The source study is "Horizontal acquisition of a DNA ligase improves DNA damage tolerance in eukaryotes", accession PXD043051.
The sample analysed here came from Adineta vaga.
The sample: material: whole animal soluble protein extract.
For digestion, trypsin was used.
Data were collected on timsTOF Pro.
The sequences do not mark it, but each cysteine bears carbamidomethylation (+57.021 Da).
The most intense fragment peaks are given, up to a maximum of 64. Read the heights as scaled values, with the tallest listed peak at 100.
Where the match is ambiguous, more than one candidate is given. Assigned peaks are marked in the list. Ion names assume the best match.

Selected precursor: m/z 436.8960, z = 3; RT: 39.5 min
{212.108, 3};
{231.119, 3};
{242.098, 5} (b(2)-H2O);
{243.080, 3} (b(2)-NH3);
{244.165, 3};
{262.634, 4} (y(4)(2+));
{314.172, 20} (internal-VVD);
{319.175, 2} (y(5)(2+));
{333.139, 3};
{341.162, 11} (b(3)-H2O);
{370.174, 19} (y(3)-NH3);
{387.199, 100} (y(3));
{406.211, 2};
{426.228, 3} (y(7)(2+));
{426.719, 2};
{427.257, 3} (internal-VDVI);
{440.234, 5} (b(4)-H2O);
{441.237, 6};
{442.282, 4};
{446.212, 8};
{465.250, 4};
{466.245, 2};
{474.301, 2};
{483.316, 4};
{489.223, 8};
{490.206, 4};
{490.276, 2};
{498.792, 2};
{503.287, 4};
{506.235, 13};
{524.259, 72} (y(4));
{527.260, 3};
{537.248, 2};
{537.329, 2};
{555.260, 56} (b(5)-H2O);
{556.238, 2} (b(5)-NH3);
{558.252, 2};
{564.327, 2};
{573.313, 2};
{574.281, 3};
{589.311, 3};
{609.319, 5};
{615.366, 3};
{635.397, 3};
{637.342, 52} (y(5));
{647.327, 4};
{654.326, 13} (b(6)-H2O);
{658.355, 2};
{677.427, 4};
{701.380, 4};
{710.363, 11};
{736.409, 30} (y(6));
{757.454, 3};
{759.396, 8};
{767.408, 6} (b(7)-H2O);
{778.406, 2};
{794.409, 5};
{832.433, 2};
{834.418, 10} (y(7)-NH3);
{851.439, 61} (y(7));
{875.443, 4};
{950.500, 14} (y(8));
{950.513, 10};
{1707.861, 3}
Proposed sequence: QMVVDVIHPDR
Match probability: 99%
Chemical formula: C56H93N17O17S | Calculated mass: 1307.6656 Da | Intensity explained: 74% | Bond coverage: 6 of 10 | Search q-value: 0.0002 | Observed mass: 1307.666 Da | Order taken from the database: Q1-V3, P9-R11